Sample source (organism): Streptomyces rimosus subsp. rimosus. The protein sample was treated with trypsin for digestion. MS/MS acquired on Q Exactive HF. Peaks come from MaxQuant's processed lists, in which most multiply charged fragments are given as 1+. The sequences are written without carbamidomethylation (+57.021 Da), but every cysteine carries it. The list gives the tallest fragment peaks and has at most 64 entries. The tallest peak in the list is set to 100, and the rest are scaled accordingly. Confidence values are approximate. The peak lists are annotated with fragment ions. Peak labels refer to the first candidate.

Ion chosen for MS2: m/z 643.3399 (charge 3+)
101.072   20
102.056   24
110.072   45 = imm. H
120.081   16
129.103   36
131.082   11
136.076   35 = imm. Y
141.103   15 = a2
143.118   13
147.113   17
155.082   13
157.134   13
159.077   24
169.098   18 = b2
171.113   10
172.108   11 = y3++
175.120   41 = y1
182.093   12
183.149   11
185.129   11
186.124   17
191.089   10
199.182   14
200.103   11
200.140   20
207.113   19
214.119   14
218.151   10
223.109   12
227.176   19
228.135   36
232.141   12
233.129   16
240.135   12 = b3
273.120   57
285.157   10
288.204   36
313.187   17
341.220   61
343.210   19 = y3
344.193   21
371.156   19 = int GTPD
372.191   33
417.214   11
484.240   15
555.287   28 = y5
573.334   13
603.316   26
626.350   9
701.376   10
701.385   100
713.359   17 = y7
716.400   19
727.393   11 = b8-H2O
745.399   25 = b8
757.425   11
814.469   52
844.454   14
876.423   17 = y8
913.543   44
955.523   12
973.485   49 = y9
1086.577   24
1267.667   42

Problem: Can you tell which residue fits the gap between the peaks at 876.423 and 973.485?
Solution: The difference is 97.062, which corresponds to proline (P), residue mass 97.053.

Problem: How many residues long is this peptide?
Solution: Its length is 19 residues.

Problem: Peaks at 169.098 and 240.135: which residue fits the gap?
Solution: The gap amounts to 71.037; the matching residue is alanine (A) at residue mass 71.037.

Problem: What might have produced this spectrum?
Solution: PAALPHGTPLPYGTPDAPR (99%)